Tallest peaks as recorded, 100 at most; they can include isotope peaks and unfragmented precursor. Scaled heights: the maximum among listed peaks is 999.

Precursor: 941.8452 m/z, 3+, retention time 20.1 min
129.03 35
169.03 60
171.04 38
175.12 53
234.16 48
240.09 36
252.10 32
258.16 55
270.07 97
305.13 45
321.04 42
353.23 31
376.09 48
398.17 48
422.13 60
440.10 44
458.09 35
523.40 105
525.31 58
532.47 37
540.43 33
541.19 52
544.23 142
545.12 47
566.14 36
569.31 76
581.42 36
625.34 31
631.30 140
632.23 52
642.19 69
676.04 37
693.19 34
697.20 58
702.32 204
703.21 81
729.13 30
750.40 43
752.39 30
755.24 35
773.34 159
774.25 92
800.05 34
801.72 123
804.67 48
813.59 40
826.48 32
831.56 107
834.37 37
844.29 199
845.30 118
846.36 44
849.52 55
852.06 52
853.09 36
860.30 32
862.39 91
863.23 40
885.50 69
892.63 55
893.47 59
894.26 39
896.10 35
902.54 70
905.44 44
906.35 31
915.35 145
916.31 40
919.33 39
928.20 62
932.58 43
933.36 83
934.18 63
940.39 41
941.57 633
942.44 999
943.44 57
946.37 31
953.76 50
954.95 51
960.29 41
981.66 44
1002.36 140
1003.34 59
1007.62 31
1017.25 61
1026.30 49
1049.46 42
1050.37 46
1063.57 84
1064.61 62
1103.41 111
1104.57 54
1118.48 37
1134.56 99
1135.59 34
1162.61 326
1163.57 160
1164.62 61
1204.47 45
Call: ITVVRPPAATGVPATSTTTSAAAASPAAASK
Chance of being right: 99%
Other possibilities: nothing close
PTMs: none
Monoisotopic mass: 2822.5138 Da
Share of listed intensity explained: 40%
Cleavages seen: 17 of 30
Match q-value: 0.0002
Neutral mass: 2822.514 Da
Fragment ions: 1162.61: b12, 702.32: y8, 844.29: y10, 1163.57: b12+i, 773.34: y9, 915.35: y11, 544.23: y6, 631.30: y7, 1002.36: y12, 801.72: b17-18^2 or b17-17^2, 845.30: y10+i, 1103.41: y13, 831.56: y19^2, 774.25: y9+i, 1063.57: b11, 703.21: y8+i, 569.31: b5, 1064.61: b11+i, 1003.34: y12+i, 1104.57: y13+i, 632.23: y7+i, 954.95: b20^2, 376.09: y4, 234.16: y2, 545.12: y6+i, 1204.47: y14, 305.13: y3, 905.44: b9, 916.31: y11+i, 532.47: b11^2, 834.37: b8, 129.03: y1-18, 906.35: b9+i

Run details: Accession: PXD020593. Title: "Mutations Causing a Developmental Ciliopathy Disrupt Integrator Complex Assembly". Organisms in this study: Drosophila melanogaster and Homo sapiens. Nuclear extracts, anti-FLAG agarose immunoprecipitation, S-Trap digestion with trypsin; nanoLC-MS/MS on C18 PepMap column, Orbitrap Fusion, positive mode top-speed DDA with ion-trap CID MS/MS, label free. The digestion used trypsin. The instrument used was Orbitrap Fusion. MS2 resolution: low (0.5 m/z tolerance).